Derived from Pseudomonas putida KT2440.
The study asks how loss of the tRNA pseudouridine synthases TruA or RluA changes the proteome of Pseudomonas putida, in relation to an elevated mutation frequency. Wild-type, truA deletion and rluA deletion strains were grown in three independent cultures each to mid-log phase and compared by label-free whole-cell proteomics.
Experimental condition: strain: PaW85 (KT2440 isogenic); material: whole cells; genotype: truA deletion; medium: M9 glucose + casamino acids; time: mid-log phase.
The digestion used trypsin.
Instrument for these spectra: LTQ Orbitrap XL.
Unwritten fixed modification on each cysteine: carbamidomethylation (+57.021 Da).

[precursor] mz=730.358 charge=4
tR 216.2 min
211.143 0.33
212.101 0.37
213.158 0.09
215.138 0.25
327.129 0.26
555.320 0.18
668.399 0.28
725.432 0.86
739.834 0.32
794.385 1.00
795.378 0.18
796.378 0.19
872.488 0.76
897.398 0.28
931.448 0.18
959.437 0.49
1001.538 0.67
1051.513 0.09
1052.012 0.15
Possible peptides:
1) RVELGIGFEPDNIDGLDFHPLYMDR | 90%
Modified residues: none | Monoisotopic mass: 2917.4069 Da | Explained intensity: 80%
Assignments:
211.143 0.33 (internal PL)
212.101 0.37 (unassigned)
213.158 0.09 (unassigned)
215.138 0.25 (unassigned)
327.129 0.26 (internal PDN)
555.320 0.18 (b5+)
668.399 0.28 (b6+)
725.432 0.86 (b7+)
739.834 0.32 (y12++)
794.385 1.00 (y6+)
795.378 0.18 (unassigned)
796.378 0.19 (y13++)
872.488 0.76 (b8+)
897.398 0.28 (unassigned)
931.448 0.18 (y7+)
959.437 0.49 (y16++)
1001.538 0.67 (b9+)
1051.513 0.09 (unassigned)
1052.012 0.15 (unassigned)